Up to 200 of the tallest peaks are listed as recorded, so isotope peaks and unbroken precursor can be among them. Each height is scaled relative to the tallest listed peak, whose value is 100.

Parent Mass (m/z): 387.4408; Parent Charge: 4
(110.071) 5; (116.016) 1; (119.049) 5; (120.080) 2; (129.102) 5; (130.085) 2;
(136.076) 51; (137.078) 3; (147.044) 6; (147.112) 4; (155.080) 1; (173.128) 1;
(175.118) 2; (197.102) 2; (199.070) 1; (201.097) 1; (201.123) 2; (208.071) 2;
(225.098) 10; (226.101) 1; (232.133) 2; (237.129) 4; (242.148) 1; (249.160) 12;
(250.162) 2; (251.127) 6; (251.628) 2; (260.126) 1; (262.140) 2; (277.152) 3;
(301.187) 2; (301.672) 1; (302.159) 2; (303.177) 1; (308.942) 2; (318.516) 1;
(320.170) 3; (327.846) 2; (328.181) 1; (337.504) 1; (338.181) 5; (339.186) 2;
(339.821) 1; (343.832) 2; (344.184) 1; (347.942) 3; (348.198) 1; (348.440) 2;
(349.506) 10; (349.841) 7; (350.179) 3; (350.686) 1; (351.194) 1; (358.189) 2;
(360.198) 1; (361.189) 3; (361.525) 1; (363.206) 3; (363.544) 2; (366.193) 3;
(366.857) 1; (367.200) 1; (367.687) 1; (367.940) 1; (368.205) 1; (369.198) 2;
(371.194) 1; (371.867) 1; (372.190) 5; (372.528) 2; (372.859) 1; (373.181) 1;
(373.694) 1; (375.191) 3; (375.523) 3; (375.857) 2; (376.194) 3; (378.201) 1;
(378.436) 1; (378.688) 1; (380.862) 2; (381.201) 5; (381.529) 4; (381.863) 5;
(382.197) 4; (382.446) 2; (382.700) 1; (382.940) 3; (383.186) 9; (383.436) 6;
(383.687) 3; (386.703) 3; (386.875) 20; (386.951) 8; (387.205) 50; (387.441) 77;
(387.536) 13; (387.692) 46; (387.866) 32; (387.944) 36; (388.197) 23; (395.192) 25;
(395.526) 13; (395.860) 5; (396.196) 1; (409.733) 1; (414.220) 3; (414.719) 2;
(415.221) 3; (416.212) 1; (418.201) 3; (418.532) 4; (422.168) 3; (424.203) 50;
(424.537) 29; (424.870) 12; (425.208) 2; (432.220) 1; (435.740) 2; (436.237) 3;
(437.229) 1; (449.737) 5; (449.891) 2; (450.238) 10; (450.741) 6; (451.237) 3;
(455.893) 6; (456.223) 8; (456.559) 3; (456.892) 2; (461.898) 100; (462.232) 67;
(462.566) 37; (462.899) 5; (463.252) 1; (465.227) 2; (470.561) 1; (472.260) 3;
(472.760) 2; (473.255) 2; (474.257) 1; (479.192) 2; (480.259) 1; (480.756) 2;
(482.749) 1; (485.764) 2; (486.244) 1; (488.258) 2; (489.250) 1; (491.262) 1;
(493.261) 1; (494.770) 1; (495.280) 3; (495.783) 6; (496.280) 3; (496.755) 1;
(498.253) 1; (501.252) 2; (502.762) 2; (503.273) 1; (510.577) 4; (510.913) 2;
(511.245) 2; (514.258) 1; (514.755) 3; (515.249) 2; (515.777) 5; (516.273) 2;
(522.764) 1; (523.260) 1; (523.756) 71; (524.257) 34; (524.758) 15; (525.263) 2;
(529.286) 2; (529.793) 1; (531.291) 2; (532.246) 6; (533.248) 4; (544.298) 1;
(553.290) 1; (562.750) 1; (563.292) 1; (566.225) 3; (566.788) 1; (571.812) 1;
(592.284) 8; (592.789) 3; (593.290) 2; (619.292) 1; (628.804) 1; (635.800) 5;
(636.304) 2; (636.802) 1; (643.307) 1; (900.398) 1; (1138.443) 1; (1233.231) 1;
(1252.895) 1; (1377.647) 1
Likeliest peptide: YLSHPRVQSGC(+57.02)DK
Chance of being right: 0.99
Close rivals: none
Modifications: carbamidomethylation on C11; Molecular formula: C65H103N21O21S; Calculated monoisotopic mass: 1545.7358 Da; Bond coverage: 9 of 12; Measured neutral mass: 1545.734 Da; Order not fixed by the main ion series: P5-Q8
Peak identities: 110.071 is Imm-H | 129.102 is y1-H2O | 130.085 is y1-NH3 | 136.076 is Imm-Y | 137.078 is Imm-Y M+1 | 147.112 is y1 | 173.128 is internal LS-CO | 197.102 is internal SH-CO | 201.123 is internal LS | 225.098 is internal SH | 226.101 is internal SH M+1 | 249.160 is a2 | 250.162 is a2 M+1 | 251.127 is b4++ | 251.628 is b4++ M+1 | 262.140 is y2 | 277.152 is b2 | 320.170 is internal LSH-H2O | 327.846 is b8+++ | 328.181 is b8+++ M+1 | 338.181 is internal LSH | 339.186 is internal LSH M+1 | 349.506 is y9+++ | 349.841 is y9+++ M+1 | 350.179 is y9+++ M+2 | 372.190 is internal VQSG | 382.940 is parent-H2O++++ | 383.186 is parent-NH3++++ | 383.436 is parent-NH3++++ M+1 | 383.687 is parent-NH3++++ M+2 | 387.441 is parent++++ | 387.692 is parent++++ M+1 | 387.944 is parent++++ M+2 | 388.197 is parent++++ M+3 | 395.192 is y10+++ | 395.526 is y10+++ M+1 | 395.860 is y10+++ M+2 | 396.196 is y10+++ M+3 | 422.168 is y3 | 424.203 is y11+++ | 424.537 is y11+++ M+1 | 424.870 is y11+++ M+2 | 425.208 is y11+++ M+3 | 461.898 is y12+++ | 462.232 is y12+++ M+1 | 462.566 is y12+++ M+2 | 462.899 is y12+++ M+3 | 479.192 is y4 | 482.749 is b8-NH3++ | 491.262 is b8++ | 514.755 is y9-H2O++ | 523.756 is y9++ | 524.257 is y9++ M+1 | 524.758 is y9++ M+2 | 525.263 is y9++ M+3 | 563.292 is b10++ | 566.225 is y5 | 592.284 is y10++ | 592.789 is y10++ M+1 | 593.290 is y10++ M+2 | 635.800 is y11++ | 636.304 is y11++ M+1 | 636.802 is y11++ M+2 | 643.307 is b11++

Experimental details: Sample details: run type: standard. Method used for fragmentation: HCD. The peptides are synthetic standards.